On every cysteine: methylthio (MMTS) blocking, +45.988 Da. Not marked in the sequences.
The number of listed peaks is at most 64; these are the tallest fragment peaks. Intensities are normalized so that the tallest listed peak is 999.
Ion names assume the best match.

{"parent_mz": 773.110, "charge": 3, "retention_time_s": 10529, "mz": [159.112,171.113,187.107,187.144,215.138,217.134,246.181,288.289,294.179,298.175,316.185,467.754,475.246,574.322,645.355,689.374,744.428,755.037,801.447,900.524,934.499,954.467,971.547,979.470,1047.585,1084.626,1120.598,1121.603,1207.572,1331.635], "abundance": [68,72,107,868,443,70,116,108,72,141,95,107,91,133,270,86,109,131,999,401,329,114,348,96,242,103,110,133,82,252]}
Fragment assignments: a2 159.112; int. AV 171.113; b2 187.107; int. LT-CO 187.144; int. LT 215.138; y2 246.181; int. SPL 298.175; y5 574.322; y6 645.355; y7 744.428; y8 801.447; y9 900.524; y10 971.547; y11 1084.626; b10 1120.598; b10 iso1 1121.603
Sequence: VSPLTYFIQALLAVGVANVDVK
Confidence: probable, 90%
Modifications: none
Formula: C109H177N25O30
Share of listed intensity explained: 70%
Cleavages seen: 10 of 21
From protein: Pleiotropic ABC efflux transporter of multiple drugs (PDR5, P33302)
Position in protein: 1389-1410
Observed mass: 2316.308 Da
Residues the ladder does not order: V1-S2, P3-A10, N18-D20, V21-K22

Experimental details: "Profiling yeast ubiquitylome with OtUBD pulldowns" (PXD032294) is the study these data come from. The sample comes from Saccharomyces cerevisiae. Yeast grown in YPD to mid-log phase and lysed by cryogrinding with NEM. Lysate was native or urea-denatured, then pulled down with OtUBD or control resin and eluted with glycine pH 2.5. Proteins were MMTS-alkylated, trypsin-digested and analysed by LC-MS/MS on a Q Exactive. Recorded for this sample: material: whole cell lysate, affinity pulldown eluate; medium: YPD; time: mid-exponential phase. Proteolytic enzyme: trypsin. Analysis was carried out on Q Exactive.